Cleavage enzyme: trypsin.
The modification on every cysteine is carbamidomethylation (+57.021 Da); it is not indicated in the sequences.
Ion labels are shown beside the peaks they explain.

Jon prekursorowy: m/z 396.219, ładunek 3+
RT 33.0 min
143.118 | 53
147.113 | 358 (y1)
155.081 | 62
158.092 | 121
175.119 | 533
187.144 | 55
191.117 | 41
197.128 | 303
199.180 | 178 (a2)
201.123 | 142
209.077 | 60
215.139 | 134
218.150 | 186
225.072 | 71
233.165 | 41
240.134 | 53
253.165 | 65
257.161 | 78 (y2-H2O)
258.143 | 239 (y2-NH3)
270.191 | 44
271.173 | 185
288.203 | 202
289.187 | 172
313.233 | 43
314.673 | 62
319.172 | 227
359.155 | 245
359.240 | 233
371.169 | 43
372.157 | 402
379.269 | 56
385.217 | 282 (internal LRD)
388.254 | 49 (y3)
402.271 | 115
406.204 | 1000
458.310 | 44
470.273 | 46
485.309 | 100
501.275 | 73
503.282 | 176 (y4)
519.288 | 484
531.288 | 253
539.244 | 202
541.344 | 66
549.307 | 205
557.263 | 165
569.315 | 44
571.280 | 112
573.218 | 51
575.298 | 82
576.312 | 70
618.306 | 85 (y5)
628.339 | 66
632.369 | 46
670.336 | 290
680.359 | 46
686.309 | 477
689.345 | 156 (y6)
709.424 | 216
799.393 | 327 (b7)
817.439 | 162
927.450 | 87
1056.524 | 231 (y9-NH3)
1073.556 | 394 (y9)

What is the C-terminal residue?
It is lysine (K).

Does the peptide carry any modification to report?
No, nothing to report.

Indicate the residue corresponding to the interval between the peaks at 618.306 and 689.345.
Spacing 71.039 -> alanine (A), residue mass 71.037.

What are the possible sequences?
* LLRDADDLQK (98%)

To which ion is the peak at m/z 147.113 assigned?
The peak at m/z 147.113 is y1: the last residue (K), charge 1+.

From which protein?
Apolipoprotein E (APOE, P02649), residues 166 to 175.

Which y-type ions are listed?
y1, y3, y4, y5, y6 and y9.